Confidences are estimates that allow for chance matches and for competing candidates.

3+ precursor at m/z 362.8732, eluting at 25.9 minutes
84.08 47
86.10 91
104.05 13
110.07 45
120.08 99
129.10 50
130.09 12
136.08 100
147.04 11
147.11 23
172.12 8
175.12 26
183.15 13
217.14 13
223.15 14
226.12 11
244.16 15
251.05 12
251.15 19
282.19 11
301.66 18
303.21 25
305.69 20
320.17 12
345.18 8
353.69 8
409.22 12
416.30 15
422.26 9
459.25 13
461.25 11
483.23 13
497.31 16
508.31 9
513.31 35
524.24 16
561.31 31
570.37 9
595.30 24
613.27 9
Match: HLASDFIKR
Confidence in the match: high
Calculated mass: 1085.5982 Da; Intensity explained: 44%; Stretches of unproven order: H1-L2, A3-S4
Peak labels:
84.08 47 immonium K-NH3
86.10 91 immonium L/I
104.05 13 unassigned
110.07 45 immonium H
120.08 99 immonium F
129.10 50 unassigned
130.09 12 unassigned
136.08 100 unassigned
147.04 11 unassigned
147.11 23 unassigned
172.12 8 unassigned
175.12 26 y1
183.15 13 unassigned
217.14 13 unassigned
223.15 14 a2
226.12 11 unassigned
244.16 15 unassigned
251.05 12 unassigned
251.15 19 b2
282.19 11 y4++
301.66 18 unassigned
303.21 25 y2
305.69 20 unassigned
320.17 12 unassigned
345.18 8 unassigned
353.69 8 unassigned
409.22 12 b4
416.30 15 y3
422.26 9 unassigned
459.25 13 unassigned
461.25 11 unassigned
483.23 13 unassigned
497.31 16 unassigned
508.31 9 unassigned
513.31 35 unassigned
524.24 16 b5
561.31 31 unassigned
570.37 9 unassigned
595.30 24 unassigned
613.27 9 unassigned

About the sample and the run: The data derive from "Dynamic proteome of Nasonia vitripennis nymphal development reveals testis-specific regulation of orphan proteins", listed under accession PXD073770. Biological source: Nasonia vitripennis. The protease here was trypsin. Acquired on Q Exactive HF.